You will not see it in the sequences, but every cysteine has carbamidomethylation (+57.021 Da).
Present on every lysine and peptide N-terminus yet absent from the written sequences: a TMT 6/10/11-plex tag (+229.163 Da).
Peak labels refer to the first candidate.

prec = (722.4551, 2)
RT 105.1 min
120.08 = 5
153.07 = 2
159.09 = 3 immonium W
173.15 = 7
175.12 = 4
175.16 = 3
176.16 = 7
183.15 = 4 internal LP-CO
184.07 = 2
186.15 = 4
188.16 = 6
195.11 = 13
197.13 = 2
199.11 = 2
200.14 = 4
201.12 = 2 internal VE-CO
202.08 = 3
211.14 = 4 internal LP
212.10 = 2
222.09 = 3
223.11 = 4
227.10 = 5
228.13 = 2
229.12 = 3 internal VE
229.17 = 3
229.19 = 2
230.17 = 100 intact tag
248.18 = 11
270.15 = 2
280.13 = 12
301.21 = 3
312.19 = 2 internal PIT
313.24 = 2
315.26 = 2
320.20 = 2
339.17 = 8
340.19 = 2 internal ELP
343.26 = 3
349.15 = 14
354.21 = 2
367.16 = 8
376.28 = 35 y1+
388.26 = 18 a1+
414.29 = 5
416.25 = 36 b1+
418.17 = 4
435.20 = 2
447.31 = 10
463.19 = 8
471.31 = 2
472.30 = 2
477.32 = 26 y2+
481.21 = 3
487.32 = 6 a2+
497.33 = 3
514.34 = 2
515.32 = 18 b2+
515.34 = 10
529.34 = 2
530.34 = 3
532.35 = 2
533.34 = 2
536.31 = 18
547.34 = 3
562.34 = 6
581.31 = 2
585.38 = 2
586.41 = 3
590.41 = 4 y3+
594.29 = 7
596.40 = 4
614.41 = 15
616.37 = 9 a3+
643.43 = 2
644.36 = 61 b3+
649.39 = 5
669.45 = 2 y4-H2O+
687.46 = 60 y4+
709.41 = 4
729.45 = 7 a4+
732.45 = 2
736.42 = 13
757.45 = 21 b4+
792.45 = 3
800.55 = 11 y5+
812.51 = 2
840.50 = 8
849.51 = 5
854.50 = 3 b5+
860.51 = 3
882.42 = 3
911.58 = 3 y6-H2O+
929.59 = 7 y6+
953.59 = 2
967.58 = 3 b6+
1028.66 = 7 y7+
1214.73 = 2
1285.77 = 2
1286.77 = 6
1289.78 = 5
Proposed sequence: WVELPITK
Confidence: 0.99
Chemical formula: C64[13C]8H116N12[15N]2O16
Calculated monoisotopic mass: 1442.8903 Da
Error: +3.7 ppm
Intensity explained: 57%
Cleavages seen: 7 of 7
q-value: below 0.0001
Protein: E3 ubiquitin-protein ligase MYCBP2 (Mycbp2, Q7TPH6)
Position in protein: 571-578
Taxon: Mus musculus
Residues whose order the peaks leave open: none
Likely also present: ALTVPELTQQM[Oxidation]FDAK (3+, m/z 722.74): b2+ 414.29, y2+ 447.31, b3+ 515.34, y3+ 562.34, b4+ 614.41, y4+ 709.41, b6+ 840.50, b7+ 953.59

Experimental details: The sample originates from Mus musculus. Sample details: material: spinal cord, Triton X-100 insoluble fraction; extract: 0.5% Triton X-100 insoluble fraction. Enzyme: trypsin. Acquisition instrument: Orbitrap Fusion Lumos.